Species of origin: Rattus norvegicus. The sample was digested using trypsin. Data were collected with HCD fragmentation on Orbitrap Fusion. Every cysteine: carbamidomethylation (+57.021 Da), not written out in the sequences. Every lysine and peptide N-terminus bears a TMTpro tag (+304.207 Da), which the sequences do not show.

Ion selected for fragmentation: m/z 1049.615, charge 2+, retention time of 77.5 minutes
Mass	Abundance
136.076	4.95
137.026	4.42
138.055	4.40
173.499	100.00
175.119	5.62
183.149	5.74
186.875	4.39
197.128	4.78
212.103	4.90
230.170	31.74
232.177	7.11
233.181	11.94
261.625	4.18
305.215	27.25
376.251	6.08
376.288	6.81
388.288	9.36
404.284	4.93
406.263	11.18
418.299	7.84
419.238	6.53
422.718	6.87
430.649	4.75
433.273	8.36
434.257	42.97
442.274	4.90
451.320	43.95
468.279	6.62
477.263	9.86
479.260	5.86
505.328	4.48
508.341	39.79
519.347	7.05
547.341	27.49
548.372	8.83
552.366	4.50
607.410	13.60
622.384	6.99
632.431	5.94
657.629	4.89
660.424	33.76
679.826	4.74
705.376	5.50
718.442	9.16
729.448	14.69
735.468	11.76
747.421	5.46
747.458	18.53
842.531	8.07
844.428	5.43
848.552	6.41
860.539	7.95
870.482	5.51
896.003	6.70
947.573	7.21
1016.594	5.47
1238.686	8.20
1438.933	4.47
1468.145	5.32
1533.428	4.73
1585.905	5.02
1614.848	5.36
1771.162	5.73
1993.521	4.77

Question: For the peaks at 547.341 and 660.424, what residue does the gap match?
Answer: The two peaks differ by 113.083; this matches leucine or isoleucine (L/I), residue mass 113.084.

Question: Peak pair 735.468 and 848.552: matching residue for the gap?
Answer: The separation is 113.084, consistent with leucine or isoleucine (L/I) at residue mass 113.084.

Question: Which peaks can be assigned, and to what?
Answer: {"y1 +K": 451.32, "y2 +G": 508.34, "y3 +V": 607.41, "y4 +Q": 735.47, "y5 +L": 848.55, "y9": 1238.69, "b1 +E": 434.26, "b2 +L": 547.34, "b3 +L": 660.42, "b4 +S": 747.46, "b5 +I": 860.54, "b6 +S": 947.57, "y4-NH3": 718.44, "b4-H2O": 729.45, "b5-H2O": 842.53, "b7-H2O": 1016.59, "a1": 406.26, "a2": 519.35, "a3": 632.43, "whole tag": 305.22}

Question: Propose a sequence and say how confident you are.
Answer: ELLSISSESLQVGK
Confidence: very high
Lower-ranked matches: none in contention

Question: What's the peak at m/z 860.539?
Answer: The peak at m/z 860.539 comes from b5, that is, the first 5 residues (ELLSI), charge 1+.